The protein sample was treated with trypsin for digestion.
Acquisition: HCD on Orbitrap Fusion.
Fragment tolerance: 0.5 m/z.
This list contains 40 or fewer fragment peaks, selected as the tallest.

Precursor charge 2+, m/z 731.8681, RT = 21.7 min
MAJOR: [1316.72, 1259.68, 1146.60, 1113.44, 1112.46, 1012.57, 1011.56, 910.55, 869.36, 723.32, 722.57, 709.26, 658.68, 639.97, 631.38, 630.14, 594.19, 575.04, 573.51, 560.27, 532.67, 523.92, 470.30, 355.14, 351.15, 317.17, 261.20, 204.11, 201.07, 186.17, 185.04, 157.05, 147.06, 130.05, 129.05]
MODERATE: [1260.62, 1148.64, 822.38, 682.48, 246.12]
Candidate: AIVDQARN[+0.9840]GADFGK - 0.98
Modifications: deamidation on N8; Monoisotopic mass: 1461.7212 Da; Bond coverage: 7 of 13; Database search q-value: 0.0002; Neutral mass: 1461.722 Da; Residues whose order the peaks leave open: A1-I2, V3-D4, Q5-R7, G9-D11
Explained peaks: 147.06 y1, 204.11 y2, 351.15 y3, 594.19 y6, 709.26 y7, 355.14 y7^2, 532.67 y10^2, 639.97 y12^2, 185.04 b2, 869.36 b8, 1112.46 b11, 1259.68 b12, 1316.72 b13, 658.68 b13^2, 129.05 y1-H2O, 523.92 y10-H2O^2, 157.05 a2, 722.57 precursor-H2O^2, 1113.44 b11 M+1, 1260.62 b12 M+1